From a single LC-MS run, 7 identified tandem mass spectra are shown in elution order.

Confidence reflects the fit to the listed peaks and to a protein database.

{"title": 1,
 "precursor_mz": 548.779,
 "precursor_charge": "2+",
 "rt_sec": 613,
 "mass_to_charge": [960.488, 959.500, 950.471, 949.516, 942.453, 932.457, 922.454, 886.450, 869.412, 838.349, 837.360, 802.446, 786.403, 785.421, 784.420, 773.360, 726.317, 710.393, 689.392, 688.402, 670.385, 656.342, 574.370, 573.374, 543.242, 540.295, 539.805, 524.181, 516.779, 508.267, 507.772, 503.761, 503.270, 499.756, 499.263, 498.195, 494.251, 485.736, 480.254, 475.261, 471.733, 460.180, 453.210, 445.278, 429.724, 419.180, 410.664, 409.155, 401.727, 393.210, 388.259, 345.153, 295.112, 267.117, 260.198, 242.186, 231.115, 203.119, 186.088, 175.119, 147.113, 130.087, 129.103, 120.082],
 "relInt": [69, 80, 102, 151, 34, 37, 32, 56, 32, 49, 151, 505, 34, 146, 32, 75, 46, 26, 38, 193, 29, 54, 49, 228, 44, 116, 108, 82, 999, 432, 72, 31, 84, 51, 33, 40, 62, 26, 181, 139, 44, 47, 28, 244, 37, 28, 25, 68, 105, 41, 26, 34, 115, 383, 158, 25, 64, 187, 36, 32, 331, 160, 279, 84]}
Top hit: M[+15.9949]FNDKGQLK, confident
Peak identities:
| m/z | ion |
|---|---|
| 120.08 | immonium F |
| 129.10 | y1-H2O |
| 130.09 | y1-NH3 |
| 147.11 | y1 |
| 186.09 | internal GQ |
| 231.12 | b2-CH4SO |
| 242.19 | y2-H2O |
| 260.20 | y2 |
| 267.12 | a2 |
| 295.11 | b2 |
| 388.26 | y3 |
| 393.21 | y7-NH3 2+ |
| 401.73 | y7 2+ |
| 409.16 | b3 |
| 419.18 | b7 2+ |
| 445.28 | y4 |
| 475.26 | y8 2+ |
| 516.78 | precursor-CH4SO 2+ |
| 524.18 | b4 |
| 573.37 | y5 |
| 670.39 | y6-H2O |
| 688.40 | y6 |
| 773.36 | b7-CH4SO |
| 785.42 | y7-NH3 |
| 802.45 | y7 |
| 837.36 | b7 |
| 886.45 | b8-CH4SO |
| 949.52 | y8 |

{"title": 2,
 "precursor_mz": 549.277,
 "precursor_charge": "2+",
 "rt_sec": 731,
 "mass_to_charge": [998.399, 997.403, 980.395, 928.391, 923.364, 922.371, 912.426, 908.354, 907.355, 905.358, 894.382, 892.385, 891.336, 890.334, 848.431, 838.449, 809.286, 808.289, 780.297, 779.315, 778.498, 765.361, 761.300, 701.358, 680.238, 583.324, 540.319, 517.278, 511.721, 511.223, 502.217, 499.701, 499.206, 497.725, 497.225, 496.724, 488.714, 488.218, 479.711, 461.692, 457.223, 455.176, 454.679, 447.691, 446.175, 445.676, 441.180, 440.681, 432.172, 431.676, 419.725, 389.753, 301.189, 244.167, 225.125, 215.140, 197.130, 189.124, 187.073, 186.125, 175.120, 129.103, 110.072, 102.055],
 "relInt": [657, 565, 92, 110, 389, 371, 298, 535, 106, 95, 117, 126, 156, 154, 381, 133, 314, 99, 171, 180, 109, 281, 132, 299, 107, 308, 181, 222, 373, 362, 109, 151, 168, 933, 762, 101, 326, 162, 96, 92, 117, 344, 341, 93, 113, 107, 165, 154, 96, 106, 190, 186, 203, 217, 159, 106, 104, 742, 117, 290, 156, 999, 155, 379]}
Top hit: GKFGEGSIM[+15.9949]R, fairly confident
From protein: Protein RecA (recA, A0A1M6KZH3)
Protein positions: 25-34
Peak identities:
| m/z | ion |
|---|---|
| 102.06 | immonium E |
| 175.12 | y1 |
| 186.13 | b2 |
| 517.28 | precursor-CH4SO 2+ |
| 701.36 | y7-CH4SO |
| 765.36 | y7 |
| 848.43 | y8-CH4SO |
| 912.43 | y8 |

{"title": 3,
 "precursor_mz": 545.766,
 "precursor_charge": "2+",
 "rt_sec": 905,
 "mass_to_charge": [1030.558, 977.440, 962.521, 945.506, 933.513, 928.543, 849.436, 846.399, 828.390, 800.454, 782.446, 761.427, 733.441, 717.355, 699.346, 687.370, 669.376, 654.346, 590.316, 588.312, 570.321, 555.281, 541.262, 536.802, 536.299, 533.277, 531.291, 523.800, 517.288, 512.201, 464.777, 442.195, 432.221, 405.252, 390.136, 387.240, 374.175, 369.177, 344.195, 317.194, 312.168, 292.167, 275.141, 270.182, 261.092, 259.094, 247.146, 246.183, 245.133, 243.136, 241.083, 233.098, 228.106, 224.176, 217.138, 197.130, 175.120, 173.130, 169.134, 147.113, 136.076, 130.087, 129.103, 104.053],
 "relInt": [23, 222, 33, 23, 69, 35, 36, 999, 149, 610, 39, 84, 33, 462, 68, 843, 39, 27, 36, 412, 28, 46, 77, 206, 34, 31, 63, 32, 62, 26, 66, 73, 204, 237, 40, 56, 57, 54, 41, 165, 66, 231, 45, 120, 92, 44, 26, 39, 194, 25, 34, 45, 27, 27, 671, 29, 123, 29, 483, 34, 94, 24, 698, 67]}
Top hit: LMEEGVDAAR, confident
From protein: Phosphoesterase RecJ domain-containing protein (SAMN02745219_00309, A0A1M6B4V9)
Protein positions: 181-190
Peak identities:
| m/z | ion |
|---|---|
| 104.05 | immonium M |
| 175.12 | y1 |
| 217.14 | a2 |
| 233.10 | internal ME-CO |
| 241.08 | internal EE-H2O |
| 245.13 | b2 |
| 259.09 | internal EE |
| 261.09 | internal ME |
| 317.19 | y3 |
| 374.18 | b3 |
| 390.14 | internal MEE |
| 432.22 | y4 |
| 531.29 | y5 |
| 588.31 | y6 |
| 699.35 | y7-H2O |
| 717.36 | y7 |
| 828.39 | y8-H2O |
| 846.40 | y8 |
| 977.44 | y9 |
Likely co-fragmented peptide: YKLPTNEVK (2+, m/z 546.31): y1 147.11, y2 246.18, b2 292.17, b3 405.25, y5 590.32, y6 687.37, y7 800.45, b8 945.51

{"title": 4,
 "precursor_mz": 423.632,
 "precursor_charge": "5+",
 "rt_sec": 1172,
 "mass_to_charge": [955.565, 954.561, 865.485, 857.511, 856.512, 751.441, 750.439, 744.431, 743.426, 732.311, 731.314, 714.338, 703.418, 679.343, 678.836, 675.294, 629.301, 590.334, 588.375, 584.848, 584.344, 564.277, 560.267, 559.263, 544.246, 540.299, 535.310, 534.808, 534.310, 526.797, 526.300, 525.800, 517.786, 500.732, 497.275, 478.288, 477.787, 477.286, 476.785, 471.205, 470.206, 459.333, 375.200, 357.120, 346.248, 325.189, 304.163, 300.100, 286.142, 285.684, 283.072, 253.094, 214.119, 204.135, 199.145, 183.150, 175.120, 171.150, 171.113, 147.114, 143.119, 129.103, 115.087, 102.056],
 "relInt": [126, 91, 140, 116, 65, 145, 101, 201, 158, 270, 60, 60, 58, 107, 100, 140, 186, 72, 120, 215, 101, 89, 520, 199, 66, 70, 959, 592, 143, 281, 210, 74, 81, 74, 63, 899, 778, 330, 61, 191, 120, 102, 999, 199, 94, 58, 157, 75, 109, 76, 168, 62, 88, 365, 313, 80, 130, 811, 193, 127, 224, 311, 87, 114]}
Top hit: AVDHEVEGPHVSIGVELAKK, fairly confident
Peak identities:
| m/z | ion |
|---|---|
| 102.06 | immonium E |
| 129.10 | y1-H2O |
| 143.12 | a2 |
| 147.11 | y1 |
| 171.11 | b2 |
| 285.68 | y5-H2O 2+ |
| 286.14 | b3 |
| 346.25 | y3 |
| 459.33 | y4 |
| 588.38 | y5 |
| 629.30 | b12 2+ |

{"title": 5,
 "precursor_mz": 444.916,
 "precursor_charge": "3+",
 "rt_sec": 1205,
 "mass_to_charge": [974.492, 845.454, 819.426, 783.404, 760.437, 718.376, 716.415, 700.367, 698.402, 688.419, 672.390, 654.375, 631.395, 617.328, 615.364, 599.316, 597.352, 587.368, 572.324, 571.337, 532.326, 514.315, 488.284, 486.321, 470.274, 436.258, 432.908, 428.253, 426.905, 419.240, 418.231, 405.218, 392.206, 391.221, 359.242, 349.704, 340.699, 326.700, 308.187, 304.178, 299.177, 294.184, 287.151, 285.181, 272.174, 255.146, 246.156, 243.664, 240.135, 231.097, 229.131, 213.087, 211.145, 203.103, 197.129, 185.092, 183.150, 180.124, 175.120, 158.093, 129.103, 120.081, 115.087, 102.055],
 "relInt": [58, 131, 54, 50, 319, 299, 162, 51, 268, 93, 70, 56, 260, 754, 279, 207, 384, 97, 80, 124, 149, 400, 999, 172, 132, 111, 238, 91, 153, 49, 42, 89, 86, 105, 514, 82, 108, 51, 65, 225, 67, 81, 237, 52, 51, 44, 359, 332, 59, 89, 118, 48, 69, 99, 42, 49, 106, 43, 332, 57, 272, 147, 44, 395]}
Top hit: FRPLTTEEIAR, confident
From protein: dTTP/UTP pyrophosphatase (SAMN02745219_01496, A0A1M6FK10)
Protein positions: 127-137
Peak identities:
| m/z | ion |
|---|---|
| 102.06 | immonium E |
| 120.08 | immonium F |
| 158.09 | y1-NH3 |
| 175.12 | y1 |
| 180.12 | y3 2+ |
| 183.15 | internal PL-CO |
| 185.09 | internal TT-H2O |
| 203.10 | internal TT |
| 211.15 | internal PL |
| 213.09 | internal TE-H2O |
| 229.13 | y2-NH3 |
| 231.10 | internal TE |
| 246.16 | y2 |
| 287.15 | b2-NH3 |
| 299.18 | b5-H2O 2+ |
| 304.18 | b2 |
| 308.19 | b5 2+ |
| 349.70 | b6-H2O 2+ |
| 359.24 | y3 |
| 470.27 | y4-H2O |
| 486.32 | a4 |
| 488.28 | y4 |
| 514.32 | b4 |
| 587.37 | a5 |
| 597.35 | b5-H2O |
| 599.32 | y5-H2O |
| 615.36 | b5 |
| 617.33 | y5 |
| 688.42 | a6 |
| 698.40 | b6-H2O |
| 700.37 | y6-H2O |
| 716.42 | b6 |
| 718.38 | y6 |
| 819.43 | y7 |
| 845.45 | b7 |
| 974.49 | b8 |

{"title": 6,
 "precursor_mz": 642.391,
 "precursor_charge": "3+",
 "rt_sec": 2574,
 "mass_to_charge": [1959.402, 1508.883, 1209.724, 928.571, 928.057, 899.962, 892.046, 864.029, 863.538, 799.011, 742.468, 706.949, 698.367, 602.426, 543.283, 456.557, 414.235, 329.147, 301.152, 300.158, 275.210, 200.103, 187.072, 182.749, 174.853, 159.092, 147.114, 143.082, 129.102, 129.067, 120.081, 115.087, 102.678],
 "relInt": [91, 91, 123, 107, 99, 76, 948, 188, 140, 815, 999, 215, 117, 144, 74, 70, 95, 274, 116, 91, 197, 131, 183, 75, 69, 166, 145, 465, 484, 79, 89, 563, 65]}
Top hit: AAGEIAEAILRIDTIIKK, fairly confident
Peak identities:
| m/z | ion |
|---|---|
| 115.09 | a2 |
| 129.07 | internal AG |
| 129.10 | y1-H2O |
| 143.08 | b2 |
| 147.11 | y1 |
| 187.07 | internal GE |
| 200.10 | b3 |
| 275.21 | y2 |
| 300.16 | internal GEI |
| 301.15 | a4 |
| 329.15 | b4 |
| 602.43 | y5 |
| 706.95 | y12 2+ |
| 742.47 | y13 2+ |
| 799.01 | y14 2+ |
| 863.54 | y15 2+ |
| 892.05 | y16 2+ |

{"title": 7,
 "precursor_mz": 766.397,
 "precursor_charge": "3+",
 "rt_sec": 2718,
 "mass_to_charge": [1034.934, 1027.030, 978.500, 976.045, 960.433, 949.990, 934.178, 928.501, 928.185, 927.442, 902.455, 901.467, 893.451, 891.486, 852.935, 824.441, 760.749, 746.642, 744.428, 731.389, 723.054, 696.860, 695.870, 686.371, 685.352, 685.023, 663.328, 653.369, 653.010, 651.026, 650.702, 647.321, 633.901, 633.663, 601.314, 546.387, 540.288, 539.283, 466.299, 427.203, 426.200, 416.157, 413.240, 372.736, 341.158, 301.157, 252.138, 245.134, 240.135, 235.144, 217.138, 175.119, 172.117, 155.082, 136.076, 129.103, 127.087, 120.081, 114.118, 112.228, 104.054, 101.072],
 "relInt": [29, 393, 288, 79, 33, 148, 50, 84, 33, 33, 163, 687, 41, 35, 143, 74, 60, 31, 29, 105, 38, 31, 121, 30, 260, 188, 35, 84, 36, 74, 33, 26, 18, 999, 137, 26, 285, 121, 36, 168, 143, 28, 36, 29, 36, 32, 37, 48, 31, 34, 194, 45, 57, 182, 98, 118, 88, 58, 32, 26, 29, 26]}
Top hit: MLPGPPGWAPWFSEISVGGRR, fairly confident
From protein: Ribose-phosphate pyrophosphokinase (prs, A0A1M6CUL5)
Protein positions: 1-21
Peak identities:
| m/z | ion |
|---|---|
| 104.05 | immonium M |
| 120.08 | immonium F |
| 175.12 | y1 |
| 217.14 | a2 |
| 245.13 | b2 |
| 252.14 | internal PGP |
| 685.02 | y19 3+ |
| 685.35 | y19 3+ 13C |
| 695.87 | y12 2+ |
| 731.39 | y13 2+ |
| 852.94 | y15 2+ |
| 901.47 | y16 2+ |
| 949.99 | y17 2+ |
| 978.50 | y18 2+ |
| 1027.03 | y19 2+ |

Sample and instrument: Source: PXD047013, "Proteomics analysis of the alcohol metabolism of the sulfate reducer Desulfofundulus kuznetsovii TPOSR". Taxonomy: Desulfofundulus sp. TPOSR. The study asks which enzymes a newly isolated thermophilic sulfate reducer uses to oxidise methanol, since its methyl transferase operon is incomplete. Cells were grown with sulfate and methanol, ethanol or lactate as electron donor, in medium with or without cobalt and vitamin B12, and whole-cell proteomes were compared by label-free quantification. Conditions of this sample: strain: TPOSR (DSM 110707); genome: GCF_011393055.1; material: cells; treatment: lactate (20 mM) as electron donor; time: mid-exponential phase. Enzyme: trypsin. Spectra were recorded on Orbitrap Exploris 480 using HCD fragmentation.